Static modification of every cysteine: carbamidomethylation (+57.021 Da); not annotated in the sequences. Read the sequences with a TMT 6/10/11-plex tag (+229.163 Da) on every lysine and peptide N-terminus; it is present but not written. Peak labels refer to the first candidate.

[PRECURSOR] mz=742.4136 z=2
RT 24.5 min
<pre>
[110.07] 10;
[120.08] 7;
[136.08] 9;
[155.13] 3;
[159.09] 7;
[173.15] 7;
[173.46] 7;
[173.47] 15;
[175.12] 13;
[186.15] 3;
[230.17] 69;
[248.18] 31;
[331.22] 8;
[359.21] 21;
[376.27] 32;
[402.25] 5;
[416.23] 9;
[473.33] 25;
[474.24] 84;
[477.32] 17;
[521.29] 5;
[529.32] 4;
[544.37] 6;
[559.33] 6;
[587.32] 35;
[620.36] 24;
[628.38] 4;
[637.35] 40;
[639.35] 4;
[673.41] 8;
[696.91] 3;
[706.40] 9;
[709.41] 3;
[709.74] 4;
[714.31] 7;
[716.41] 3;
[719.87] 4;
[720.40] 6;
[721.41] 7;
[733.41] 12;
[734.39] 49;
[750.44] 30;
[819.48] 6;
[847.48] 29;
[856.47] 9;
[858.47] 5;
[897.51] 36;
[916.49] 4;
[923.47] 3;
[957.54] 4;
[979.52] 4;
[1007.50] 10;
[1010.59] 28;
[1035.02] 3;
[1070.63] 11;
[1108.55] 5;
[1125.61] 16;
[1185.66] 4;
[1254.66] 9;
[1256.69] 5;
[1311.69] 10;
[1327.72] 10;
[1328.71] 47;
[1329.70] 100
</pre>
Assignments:
mz,ion
376.27,y1 +K
477.32,y2 +T
637.35,y3 +C
750.44,y4 +I
897.51,y5 +F
1010.59,y6 +I
1125.61,y7 +D
359.21,b1 +E
474.24,b2 +D
587.32,b3 +I
734.39,b4 +F
847.48,b5 +I
1007.50,b6 +C
1108.55,b7 +T
331.22,a1
559.33,a3
706.40,a4
819.48,a5
733.41,prec-H2O++
120.08,imm. F
230.17,whole tag
ID: EDIFICTK (99%)
Modifications: only the fixed ones | Formula: C61[13C]8H112N12[15N]2O19S | Monoisotopic mass: 1482.8158 Da | Precursor mass error: -2.1 ppm | Intensity explained: 54% | Bonds covered: 7 of 7 | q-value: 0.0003 | Protein: NADP-dependent oxidoreductase domain-containing protein (CTHT_0031880, G0S4W2) | Location: 76-83 | Species: Chaetomium thermophilum | Residues whose order the peaks leave open: none

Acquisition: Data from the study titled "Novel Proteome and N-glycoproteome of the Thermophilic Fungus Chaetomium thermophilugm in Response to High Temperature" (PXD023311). Sampled organism(s): Thermochaetoides thermophila. The proteins were cleaved with trypsin. Instrument: Q Exactive Plus, HCD.